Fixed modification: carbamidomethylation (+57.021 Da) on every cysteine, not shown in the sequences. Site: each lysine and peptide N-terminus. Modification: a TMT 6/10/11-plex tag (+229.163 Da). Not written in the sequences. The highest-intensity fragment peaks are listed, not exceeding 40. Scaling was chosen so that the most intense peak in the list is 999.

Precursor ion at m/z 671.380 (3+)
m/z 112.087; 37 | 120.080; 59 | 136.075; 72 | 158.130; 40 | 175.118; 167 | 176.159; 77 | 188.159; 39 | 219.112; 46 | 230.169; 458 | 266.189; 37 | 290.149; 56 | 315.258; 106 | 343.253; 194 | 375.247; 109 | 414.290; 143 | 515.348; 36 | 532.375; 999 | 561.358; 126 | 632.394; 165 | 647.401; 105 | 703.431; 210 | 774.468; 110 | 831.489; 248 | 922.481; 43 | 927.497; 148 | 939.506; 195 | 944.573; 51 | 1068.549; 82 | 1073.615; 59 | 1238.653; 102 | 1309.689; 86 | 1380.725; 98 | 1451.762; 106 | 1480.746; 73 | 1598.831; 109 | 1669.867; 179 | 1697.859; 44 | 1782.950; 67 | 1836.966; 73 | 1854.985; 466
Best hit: LAFAAAGIEYEDKR (very strong)
Molecular formula: C86[13C]8H148N20[15N]2O26; Monoisotopic mass: 2011.1144 Da; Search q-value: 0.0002; Order not shown by the fragments: Y10-E11
Assigned peaks:
* 175.118 = y1
* 532.375 = y2
* 647.401 = y3
* 939.506 = y5
* 1068.549 = y6
* 1238.653 = y8
* 1309.689 = y9
* 1380.725 = y10
* 1451.762 = y11
* 1598.831 = y12
* 1669.867 = y13
* 343.253 = b1
* 414.290 = b2
* 561.358 = b3
* 632.394 = b4
* 703.431 = b5
* 774.468 = b6
* 831.489 = b7
* 944.573 = b8
* 1073.615 = b9
* 1480.746 = b12
* 515.348 = y2-NH3
* 922.481 = y5-NH3
* 315.258 = a1
* 219.112 = internal AF
* 290.149 = internal AFA
* 112.087 = Imm-R-NH3
* 120.080 = Imm-F
* 136.075 = Imm-Y
* 230.169 = intact tag

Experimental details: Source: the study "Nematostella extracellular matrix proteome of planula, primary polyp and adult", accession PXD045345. The sample under study is from Nematostella vectensis. The sample: material: decellularized mesoglea (extracellular matrix). For digestion, trypsin was used. Source instrument: Q Exactive.